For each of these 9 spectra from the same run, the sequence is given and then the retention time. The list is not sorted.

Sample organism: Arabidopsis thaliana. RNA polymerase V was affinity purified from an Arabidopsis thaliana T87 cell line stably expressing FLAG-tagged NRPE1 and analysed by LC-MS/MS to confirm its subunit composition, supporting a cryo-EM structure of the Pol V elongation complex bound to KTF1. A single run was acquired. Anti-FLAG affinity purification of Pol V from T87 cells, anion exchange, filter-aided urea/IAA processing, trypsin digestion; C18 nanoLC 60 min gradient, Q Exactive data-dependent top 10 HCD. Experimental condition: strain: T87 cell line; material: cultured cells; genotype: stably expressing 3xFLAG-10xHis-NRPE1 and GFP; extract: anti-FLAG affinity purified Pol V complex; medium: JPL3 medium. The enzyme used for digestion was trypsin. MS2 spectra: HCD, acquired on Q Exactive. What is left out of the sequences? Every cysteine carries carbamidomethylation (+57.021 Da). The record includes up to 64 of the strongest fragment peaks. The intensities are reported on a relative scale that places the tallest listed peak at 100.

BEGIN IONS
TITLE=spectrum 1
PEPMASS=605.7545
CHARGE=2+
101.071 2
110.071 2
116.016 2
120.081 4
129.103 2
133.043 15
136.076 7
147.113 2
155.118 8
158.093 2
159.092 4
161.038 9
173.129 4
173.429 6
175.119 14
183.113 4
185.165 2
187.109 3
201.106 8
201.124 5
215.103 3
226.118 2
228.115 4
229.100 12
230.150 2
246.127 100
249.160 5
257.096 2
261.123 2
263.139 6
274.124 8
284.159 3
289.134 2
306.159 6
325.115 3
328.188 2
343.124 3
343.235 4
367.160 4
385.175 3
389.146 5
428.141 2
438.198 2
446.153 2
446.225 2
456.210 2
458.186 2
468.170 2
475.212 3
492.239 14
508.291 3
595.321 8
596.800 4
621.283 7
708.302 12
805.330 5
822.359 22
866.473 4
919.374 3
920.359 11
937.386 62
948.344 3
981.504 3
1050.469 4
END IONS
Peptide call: CIDNSEWMR
Confidence in the match: very strong
Matched peaks:
- a2, 246.127
- y7, 937.386
- y6, 822.359
- a1, 133.043
- y1, 175.119
- y3, 492.239
- y7-NH3, 920.359
- b2, 274.124
- y4, 621.283
- y2, 306.159
- b3, 389.146
- y6-NH3, 805.330
- y8, 1050.469
- imm W, 159.092
- y3-NH3, 475.212
- y7-H2O, 919.374
- y2-NH3, 289.134
- internal-DNSE, 446.153
- y1-NH3, 158.093
tR = 18.7 min

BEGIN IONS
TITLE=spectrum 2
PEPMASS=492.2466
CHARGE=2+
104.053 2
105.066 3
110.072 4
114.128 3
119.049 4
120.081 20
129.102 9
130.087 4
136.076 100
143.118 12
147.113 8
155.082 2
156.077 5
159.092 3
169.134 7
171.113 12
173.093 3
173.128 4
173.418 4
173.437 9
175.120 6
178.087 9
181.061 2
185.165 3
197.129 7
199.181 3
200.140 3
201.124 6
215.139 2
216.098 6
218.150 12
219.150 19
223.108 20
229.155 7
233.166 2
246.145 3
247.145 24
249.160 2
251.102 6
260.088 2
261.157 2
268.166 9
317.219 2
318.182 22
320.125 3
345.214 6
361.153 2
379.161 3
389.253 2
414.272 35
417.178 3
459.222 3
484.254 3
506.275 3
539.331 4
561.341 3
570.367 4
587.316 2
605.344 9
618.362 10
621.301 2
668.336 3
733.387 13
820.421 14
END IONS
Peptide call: YSDGFPVAK
Confidence in the match: very strong
Matched peaks:
- imm Y, 136.076
- y4, 414.272
- a2, 223.108
- imm F, 120.081
- y8, 820.421
- y7, 733.387
- internal-VA, 171.113
- y2, 218.150
- internal-VA-CO, 143.118
- y6, 618.362
- y1-H2O, 129.102
- internal-PVA, 268.166
- y1, 147.113
- internal-PV-CO, 169.134
- internal-PV, 197.129
- b2, 251.102
- y2-NH3, 201.124
- y1-NH3, 130.087
- internal-DGF, 320.125
- y5, 561.341
- y2-H2O, 200.140
- internal-DGFP, 417.178
- y3, 317.219
- internal-SDG, 260.088
tR = 15.6 min

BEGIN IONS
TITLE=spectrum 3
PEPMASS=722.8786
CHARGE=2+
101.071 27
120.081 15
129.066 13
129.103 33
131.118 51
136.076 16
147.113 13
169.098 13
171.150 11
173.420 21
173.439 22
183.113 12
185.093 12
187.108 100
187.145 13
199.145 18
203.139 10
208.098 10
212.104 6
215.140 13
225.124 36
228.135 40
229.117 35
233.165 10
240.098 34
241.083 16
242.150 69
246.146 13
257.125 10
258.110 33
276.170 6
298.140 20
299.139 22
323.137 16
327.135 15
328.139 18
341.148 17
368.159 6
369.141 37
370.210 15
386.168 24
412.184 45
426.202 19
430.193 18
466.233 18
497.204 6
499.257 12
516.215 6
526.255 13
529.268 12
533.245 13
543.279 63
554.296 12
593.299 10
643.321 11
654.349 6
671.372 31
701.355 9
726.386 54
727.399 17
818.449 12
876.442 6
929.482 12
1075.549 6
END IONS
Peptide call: LQQEQFKPAEQV
Confidence in the match: very strong
Matched peaks:
- b2, 242.150
- y5, 543.279
- y2-H2O, 228.135
- b2-NH3, 225.124
- y2-NH3, 229.117
- y6, 671.372
- imm Q, 101.071
- internal-QQE, 386.168
- internal-PAE, 298.140
- internal-PAEQ, 426.202
- b3, 370.210
- imm F, 120.081
- y5-NH3, 526.255
- y2, 246.146
- y7, 818.449
- y9-H2O²⁺, 529.268
- y8-NH3, 929.482
- b4, 499.257
- y10-H2O²⁺, 593.299
- y9, 1075.549
- y6-NH3, 654.349
- internal-QQE-H2O, 368.159
tR = 17.5 min

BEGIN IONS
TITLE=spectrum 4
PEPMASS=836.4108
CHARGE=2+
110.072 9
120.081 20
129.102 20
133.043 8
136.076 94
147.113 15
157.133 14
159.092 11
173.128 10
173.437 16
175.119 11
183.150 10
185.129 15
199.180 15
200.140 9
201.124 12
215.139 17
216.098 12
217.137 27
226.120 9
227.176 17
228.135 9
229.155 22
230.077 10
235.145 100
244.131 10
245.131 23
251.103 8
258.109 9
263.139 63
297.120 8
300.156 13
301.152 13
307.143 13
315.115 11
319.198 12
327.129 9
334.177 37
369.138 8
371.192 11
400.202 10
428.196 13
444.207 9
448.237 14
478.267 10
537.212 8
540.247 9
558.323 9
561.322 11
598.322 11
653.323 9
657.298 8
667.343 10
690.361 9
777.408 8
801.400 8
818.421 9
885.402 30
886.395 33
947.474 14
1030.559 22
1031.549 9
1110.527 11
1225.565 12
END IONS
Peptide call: YVALDYEQELETAK
Confidence in the match: very strong
Matched peaks:
- a2, 235.145
- imm Y, 136.076
- b2, 263.139
- b3, 334.177
- b2-H2O, 245.131
- y1-H2O, 129.102
- y1, 147.113
- internal-AL, 185.129
- y4, 448.237
- y8, 947.474
- internal-AL-CO, 157.133
- internal-ALD, 300.156
- y10, 1225.565
- y2-NH3, 201.124
- y3, 319.198
- internal-QEL, 371.192
- y5, 561.322
- y9, 1110.527
- y2-H2O, 200.140
- y6, 690.361
- y7, 818.421
- internal-EQ, 258.109
- y7-NH3, 801.400
tR = 28.2 min

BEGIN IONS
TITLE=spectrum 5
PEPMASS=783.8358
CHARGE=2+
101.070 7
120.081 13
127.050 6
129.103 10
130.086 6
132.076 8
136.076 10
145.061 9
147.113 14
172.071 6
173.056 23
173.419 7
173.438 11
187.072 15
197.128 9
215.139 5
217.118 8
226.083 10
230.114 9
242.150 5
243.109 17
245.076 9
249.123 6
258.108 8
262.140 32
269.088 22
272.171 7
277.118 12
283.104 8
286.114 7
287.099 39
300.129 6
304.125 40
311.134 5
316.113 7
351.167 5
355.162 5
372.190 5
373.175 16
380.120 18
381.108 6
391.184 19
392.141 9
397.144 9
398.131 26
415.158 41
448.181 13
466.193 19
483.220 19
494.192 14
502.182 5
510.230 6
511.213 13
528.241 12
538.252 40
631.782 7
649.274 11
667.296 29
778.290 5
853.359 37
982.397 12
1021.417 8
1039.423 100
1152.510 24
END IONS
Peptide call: DGNQLGEADEFEDK
Confidence in the match: very strong
Matched peaks:
- y9, 1039.423
- b4, 415.158
- y4, 538.252
- b3, 287.099
- y7, 853.359
- y2, 262.140
- y5, 667.296
- b4-NH3, 398.131
- y10, 1152.510
- b2, 173.056
- b3-H2O, 269.088
- y3, 391.184
- internal-NQ, 243.109
- y3-H2O, 373.175
- internal-GE, 187.072
- y1, 147.113
- b5-NH3, 511.213
- imm F, 120.081
- y8, 982.397
- b5, 528.241
- internal-EF, 277.118
- y1-H2O, 129.103
- a2, 145.061
- internal-DE, 245.076
- b4-H2O, 397.144
- internal-GEA, 258.108
- y9-H2O, 1021.417
- internal-EAD, 316.113
- y11-H2O²⁺, 631.782
- imm Q, 101.070
- internal-GN, 172.071
- y1-NH3, 130.086
- internal-EF-CO, 249.123
- b5-H2O, 510.230
- internal-GNQ, 300.129
- internal-QL, 242.150
tR = 20.1 min

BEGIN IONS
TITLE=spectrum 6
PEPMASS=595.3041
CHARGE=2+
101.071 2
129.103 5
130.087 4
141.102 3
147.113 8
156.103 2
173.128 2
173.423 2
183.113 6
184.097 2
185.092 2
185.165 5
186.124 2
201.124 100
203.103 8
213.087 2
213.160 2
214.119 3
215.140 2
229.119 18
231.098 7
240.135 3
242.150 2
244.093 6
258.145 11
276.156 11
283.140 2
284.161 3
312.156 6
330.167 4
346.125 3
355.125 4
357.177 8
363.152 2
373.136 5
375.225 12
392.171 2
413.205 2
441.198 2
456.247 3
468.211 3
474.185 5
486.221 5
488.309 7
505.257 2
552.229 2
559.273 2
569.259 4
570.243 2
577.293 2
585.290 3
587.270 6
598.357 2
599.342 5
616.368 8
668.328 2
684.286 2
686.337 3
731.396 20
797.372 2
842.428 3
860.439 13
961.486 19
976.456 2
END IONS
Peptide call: DLTEDQLVEK
Confidence in the match: very strong
Matched peaks:
- a2, 201.124
- y6, 731.396
- y8, 961.486
- b2, 229.119
- y7, 860.439
- y3, 375.225
- y2-H2O, 258.145
- y2, 276.156
- internal-TE-CO, 203.103
- y1, 147.113
- y5, 616.368
- internal-DQL, 357.177
- internal-TE, 231.098
- y4, 488.309
- internal-DQ, 244.093
- b3-H2O, 312.156
- internal-TEDQ, 474.185
- internal-EDQ, 373.136
- internal-EDQL, 486.221
- y1-H2O, 129.103
- internal-LV-CO, 185.165
- y5-NH3, 599.342
- y1-NH3, 130.087
- internal-EDQ-H2O, 355.125
- b3, 330.167
- y7-H2O, 842.428
- internal-TED, 346.125
- internal-DQLV, 456.247
- internal-TE-H2O, 213.087
- b7-H2O, 797.372
- b6-H2O, 684.286
- internal-LT, 215.140
- internal-LV, 213.160
- b4-H2O, 441.198
- y5-H2O, 598.357
- internal-QL, 242.150
- imm Q, 101.071
tR = 19.3 min

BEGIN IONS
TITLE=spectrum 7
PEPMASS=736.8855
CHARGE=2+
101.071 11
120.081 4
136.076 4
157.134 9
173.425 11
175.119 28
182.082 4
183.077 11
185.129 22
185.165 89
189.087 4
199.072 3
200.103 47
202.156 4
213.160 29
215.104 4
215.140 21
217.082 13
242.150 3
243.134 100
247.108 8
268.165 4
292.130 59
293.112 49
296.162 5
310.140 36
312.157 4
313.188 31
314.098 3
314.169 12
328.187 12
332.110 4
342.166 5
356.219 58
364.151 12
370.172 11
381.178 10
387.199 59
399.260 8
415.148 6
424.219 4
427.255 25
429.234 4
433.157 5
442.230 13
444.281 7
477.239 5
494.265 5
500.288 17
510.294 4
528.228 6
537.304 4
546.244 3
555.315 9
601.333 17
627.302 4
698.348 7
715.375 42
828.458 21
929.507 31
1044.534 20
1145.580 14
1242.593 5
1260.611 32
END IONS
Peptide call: LVDTDTLNTLPDR
Confidence in the match: very strong
Matched peaks:
- a2, 185.165
- y3, 387.199
- y6, 715.375
- y11, 1260.611
- y8, 929.507
- b2, 213.160
- y1, 175.119
- y7, 828.458
- y9, 1044.534
- y4, 500.288
- y5, 601.333
- y10, 1145.580
- b3, 328.187
- y3-NH3, 370.172
- y6-NH3, 698.348
- y11-H2O, 1242.593
- internal-DTDT, 433.157
- b4, 429.234
- b6-H2O, 627.302
- internal-DTD, 332.110
- internal-DTD-H2O, 314.098
tR = 23.8 min

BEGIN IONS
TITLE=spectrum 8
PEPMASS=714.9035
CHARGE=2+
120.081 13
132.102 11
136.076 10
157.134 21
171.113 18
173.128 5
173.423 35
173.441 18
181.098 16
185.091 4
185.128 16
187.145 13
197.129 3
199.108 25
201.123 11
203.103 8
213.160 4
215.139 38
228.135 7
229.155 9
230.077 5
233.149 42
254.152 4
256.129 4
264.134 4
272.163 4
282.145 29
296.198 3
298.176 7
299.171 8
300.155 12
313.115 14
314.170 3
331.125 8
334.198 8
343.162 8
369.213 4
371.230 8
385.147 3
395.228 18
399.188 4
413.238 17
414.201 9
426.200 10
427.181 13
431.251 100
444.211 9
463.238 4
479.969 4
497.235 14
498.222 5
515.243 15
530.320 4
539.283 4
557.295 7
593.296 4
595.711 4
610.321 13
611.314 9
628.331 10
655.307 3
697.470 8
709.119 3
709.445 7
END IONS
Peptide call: ALNDTIITGVPTTI
Confidence in the match: very strong
Matched peaks:
- y4, 431.251
- y2, 233.149
- y2-H2O, 215.139
- b3-NH3, 282.145
- internal-PT, 199.108
- a2, 157.134
- internal-PT-CO, 171.113
- y4-H2O, 413.238
- internal-PT-H2O, 181.098
- b2, 185.128
- b5, 515.243
- b5-H2O, 497.235
- internal-NDT-H2O, 313.115
- b6-H2O, 610.321
- internal-PTT, 300.155
- y1, 132.102
- b6, 628.331
- internal-LNDT, 444.211
- b4, 414.201
- y3, 334.198
- internal-TT, 203.103
- internal-NDT, 331.125
- internal-ITGV, 371.230
- b3, 299.171
- internal-LND, 343.162
- internal-VPT, 298.176
- internal-LN, 228.135
- internal-ND, 230.077
- b5-NH3, 498.222
- internal-GVP, 254.152
- internal-ITG, 272.163
- internal-TT-H2O, 185.091
- y5, 530.320
- internal-VP, 197.129
tR = 36.0 min

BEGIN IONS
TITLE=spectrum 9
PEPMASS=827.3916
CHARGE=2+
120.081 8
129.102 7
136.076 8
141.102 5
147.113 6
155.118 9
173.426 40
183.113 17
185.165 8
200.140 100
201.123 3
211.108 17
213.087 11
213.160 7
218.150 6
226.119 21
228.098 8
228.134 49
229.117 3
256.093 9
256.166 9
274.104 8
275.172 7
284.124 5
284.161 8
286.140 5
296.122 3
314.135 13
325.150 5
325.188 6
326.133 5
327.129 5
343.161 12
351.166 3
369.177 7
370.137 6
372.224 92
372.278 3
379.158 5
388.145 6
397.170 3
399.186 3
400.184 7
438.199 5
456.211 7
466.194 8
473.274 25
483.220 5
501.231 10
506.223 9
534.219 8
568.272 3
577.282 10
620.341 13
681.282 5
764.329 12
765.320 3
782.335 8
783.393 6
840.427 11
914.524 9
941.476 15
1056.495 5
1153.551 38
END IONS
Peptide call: NLDGTPDTGYFTPGAK
Confidence in the match: very strong
Matched peaks:
- a2, 200.140
- y4, 372.224
- b2, 228.134
- y11, 1153.551
- y5, 473.274
- internal-PGA, 226.119
- b2-NH3, 211.108
- y9, 941.476
- internal-TPD, 314.135
- y6, 620.341
- b3, 343.161
- internal-PD, 213.087
- y8, 840.427
- y11²⁺, 577.282
- b5, 501.231
- internal-DGT-H2O, 256.093
- imm F, 120.081
- imm Y, 136.076
- internal-PDTGY, 534.219
- internal-DGT, 274.104
- b4, 400.184
- y3, 275.172
- y1-H2O, 129.102
- y2, 218.150
- y1, 147.113
- b5-H2O, 483.220
- internal-LDG, 286.140
- b3-H2O, 325.150
- b3-NH3, 326.133
- y10, 1056.495
- y2-NH3, 201.123
- y11-H2O²⁺, 568.272
- internal-TPD-H2O, 296.122
- internal-LD, 229.117
tR = 23.4 min